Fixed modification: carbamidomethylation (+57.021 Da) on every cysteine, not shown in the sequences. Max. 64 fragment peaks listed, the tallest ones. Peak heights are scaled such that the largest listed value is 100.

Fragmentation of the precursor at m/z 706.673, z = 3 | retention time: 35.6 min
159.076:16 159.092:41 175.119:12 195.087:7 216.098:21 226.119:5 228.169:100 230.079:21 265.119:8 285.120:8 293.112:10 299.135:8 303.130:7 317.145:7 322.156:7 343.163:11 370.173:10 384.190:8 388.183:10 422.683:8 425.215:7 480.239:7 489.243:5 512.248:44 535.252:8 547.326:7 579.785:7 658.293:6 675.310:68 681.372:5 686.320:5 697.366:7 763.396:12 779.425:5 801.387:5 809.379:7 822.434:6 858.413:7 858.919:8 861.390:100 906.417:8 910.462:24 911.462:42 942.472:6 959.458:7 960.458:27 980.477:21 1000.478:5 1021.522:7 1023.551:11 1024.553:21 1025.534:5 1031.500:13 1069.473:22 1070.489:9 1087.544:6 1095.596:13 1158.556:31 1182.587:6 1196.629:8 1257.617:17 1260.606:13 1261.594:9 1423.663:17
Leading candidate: SAGSVVGHYTQAVWYSSYR
Match confidence: 0.99
Also possible: none close
Modified residues: none
Formula: C96H136N26O29
Calculated mass: 2116.9967 Da
Share of listed intensity explained: 56%
Cleavages seen: 15 of 18
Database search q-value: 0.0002
Annotation:
175.12	y1+
425.22	y3+
512.25	y4+
675.31	y5+
861.39	y6+
960.46	y7+
1031.50	y8+
1260.61	y10+
1423.66	y11+
809.38	y13++
858.92	y14++
980.48	y17++
159.08	b2+
216.10	b3+
303.13	b4+
858.41	b9+
959.46	b10+
480.24	b10++
1158.56	b12+
579.79	b12++
1257.62	b13+
658.29	y5-NH3+
422.68	y6-NH3++
285.12	b4-H2O+
384.19	b5-H2O+
1070.49	b11-NH3+
535.25	b11-H2O++
195.09	int GH
265.12	int YT
159.09	immonium W

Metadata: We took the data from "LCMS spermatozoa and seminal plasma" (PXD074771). Derived from Equus caballus. Conditions of this sample: material: spermatozoa (semen pellet). The proteins were cleaved with trypsin. Measured on Q Exactive HF (HCD).